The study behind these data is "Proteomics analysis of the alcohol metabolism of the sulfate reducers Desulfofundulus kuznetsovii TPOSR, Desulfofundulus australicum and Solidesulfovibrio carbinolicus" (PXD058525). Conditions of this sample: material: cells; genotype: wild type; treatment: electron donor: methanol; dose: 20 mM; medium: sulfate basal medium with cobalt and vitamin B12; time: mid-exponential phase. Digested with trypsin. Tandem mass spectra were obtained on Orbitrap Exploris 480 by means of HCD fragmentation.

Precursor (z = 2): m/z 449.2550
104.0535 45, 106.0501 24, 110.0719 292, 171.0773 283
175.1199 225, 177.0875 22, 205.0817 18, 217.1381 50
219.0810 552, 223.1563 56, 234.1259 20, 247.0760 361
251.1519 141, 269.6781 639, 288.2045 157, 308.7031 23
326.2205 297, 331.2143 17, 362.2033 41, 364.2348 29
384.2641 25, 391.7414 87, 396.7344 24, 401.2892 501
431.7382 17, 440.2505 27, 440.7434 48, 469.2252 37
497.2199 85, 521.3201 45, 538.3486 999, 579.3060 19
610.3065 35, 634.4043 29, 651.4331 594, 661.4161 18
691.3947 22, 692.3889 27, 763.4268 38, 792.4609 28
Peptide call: DMLHLLR
Match probability: 99%
Close rivals: none in contention
PTMs: none; Formula: C39H68N12O10S; Monoisotopic mass: 896.4902 Da; Precursor mass error: +5.8 ppm; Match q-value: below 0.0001; Source protein: Translation initiation factor IF-2 (infB, A0A4P6HNW6); Residues: 19-25; Precursor neutral mass: 896.495 Da
Peak annotations:
- 104.05: Imm-M
- 110.07: Imm-H
- 175.12: y1
- 219.08: a2
- 223.16: internal LH-CO
- 247.08: b2
- 251.15: internal LH
- 269.68: y4++
- 288.20: y2
- 326.22: y5++
- 364.23: internal LHL
- 384.26: y3-NH3
- 391.74: y6++
- 401.29: y3
- 440.25: precursor-H2O++
- 440.74: precursor-NH3++
- 469.23: a4
- 497.22: b4
- 521.32: y4-NH3
- 538.35: y4
- 610.31: b5
- 634.40: y5-NH3
- 651.43: y5